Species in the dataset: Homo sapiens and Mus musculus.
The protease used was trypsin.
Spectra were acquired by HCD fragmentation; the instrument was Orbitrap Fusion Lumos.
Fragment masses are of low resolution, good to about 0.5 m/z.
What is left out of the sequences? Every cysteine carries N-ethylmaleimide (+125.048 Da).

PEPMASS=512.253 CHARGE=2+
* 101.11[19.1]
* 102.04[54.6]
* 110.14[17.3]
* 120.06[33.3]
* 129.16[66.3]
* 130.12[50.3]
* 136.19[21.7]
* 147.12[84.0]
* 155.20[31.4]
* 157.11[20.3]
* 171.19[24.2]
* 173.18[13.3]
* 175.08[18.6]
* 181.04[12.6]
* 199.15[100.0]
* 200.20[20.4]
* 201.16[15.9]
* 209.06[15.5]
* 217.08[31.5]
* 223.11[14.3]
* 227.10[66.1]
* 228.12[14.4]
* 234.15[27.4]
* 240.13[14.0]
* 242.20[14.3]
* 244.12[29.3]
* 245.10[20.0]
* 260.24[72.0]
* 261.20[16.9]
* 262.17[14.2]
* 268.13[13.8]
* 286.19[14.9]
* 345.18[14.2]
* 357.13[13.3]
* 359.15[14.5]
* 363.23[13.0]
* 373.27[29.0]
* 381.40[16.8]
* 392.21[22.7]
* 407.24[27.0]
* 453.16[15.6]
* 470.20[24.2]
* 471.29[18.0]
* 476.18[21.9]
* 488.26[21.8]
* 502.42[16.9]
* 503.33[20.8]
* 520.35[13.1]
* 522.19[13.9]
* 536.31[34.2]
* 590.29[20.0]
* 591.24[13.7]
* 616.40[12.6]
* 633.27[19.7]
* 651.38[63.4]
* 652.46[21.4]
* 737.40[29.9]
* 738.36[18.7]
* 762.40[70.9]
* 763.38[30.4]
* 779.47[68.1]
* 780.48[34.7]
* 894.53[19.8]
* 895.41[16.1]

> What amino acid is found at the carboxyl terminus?
Lysine, K.

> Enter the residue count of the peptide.
Residue count: 8.

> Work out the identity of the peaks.
147.12 y1 +K, 260.24 y2 +L, 536.31 y4 +YI, 651.38 y5 +D, 779.47 y6 +Q, 894.53 y7 +D, 245.10 b2 +(ac)-SD, 488.26 b4 +QD, 129.16 y1-H2O, 242.20 y2-H2O, 227.10 b2-H2O, 470.20 b4-H2O, 633.27 b5-H2O, 102.04 a1, 217.08 a2, 345.18 a3, 373.27 y3 or b3, 503.33 precursor-H2O²⁺, 136.19 Imm-Y, 652.46 y5 isotope, 780.48 y6 isotope

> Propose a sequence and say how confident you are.
(ac)-SDQDYILK 85%